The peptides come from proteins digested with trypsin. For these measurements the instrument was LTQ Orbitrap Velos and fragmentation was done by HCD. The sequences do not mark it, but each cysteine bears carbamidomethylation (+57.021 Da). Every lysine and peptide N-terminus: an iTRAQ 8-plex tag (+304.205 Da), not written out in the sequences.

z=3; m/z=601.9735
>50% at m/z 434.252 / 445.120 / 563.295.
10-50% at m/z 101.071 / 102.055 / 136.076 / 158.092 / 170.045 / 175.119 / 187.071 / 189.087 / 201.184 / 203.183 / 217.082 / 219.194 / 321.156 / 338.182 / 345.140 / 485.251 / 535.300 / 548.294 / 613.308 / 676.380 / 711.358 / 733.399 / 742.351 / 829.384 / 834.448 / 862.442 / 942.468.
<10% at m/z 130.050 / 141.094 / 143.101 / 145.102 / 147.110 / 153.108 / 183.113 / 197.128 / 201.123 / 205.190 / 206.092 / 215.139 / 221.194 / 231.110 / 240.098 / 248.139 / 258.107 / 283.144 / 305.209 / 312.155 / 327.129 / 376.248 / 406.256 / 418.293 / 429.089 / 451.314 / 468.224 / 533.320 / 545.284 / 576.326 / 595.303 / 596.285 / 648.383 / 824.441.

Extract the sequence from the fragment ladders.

Neutral precursor mass: 1802.899 Da, from m/z 601.9735 at charge 3+.

y-ion series, C-terminus onward, starting at 19.018 (water plus a proton):
y1 175.119: +156.101 = R
y2 338.182: +163.063 = Y
y3 485.251: +147.069 = F
y4 613.308: +128.057 = Q
y5 742.351: +129.043 = E
y6 829.384: +87.033 = S
y7 942.468: +113.084 = L/I
The whole peptide (MH+) lies 861.44 above the last y ion, matching residues left unassigned

The b ladder begins at 1.007 (a proton) and is read from the N-terminus:
b1 434.252: +433.245 = E with the terminal +304.21
b2 563.295: +129.043 = E
b3 676.380: +113.085 = L/I
b4 733.399: +57.019 = G
b5 862.442: +129.043 = E

Assigned peptide EELGELSEQFYR, theoretical mass 1802.899 Da. These steps cannot tell L from I.

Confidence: near certain
Assignments:
  175.119 y1
  338.182 y2
  485.251 y3
  613.308 y4
  742.351 y5
  829.384 y6
  942.468 y7
  434.252 b1
  563.295 b2
  676.380 b3
  733.399 b4
  862.442 b5
  158.092 y1-NH3
  321.156 y2-NH3
  468.224 y3-NH3
  595.303 y4-H2O
  545.284 b2-H2O
  406.256 a1
  535.300 a2
  648.383 a3
  834.448 a5
  183.113 int LS-H2O
  187.071 int GE
  189.087 int SE-CO
  201.123 int LS
  217.082 int SE
  240.098 int EQ-H2O
  258.107 int EQ
  327.129 int SEQ-H2O
  345.140 int SEQ
  101.071 imm. Q
  102.055 imm. E
  136.076 imm. Y
  305.209 cleaved tag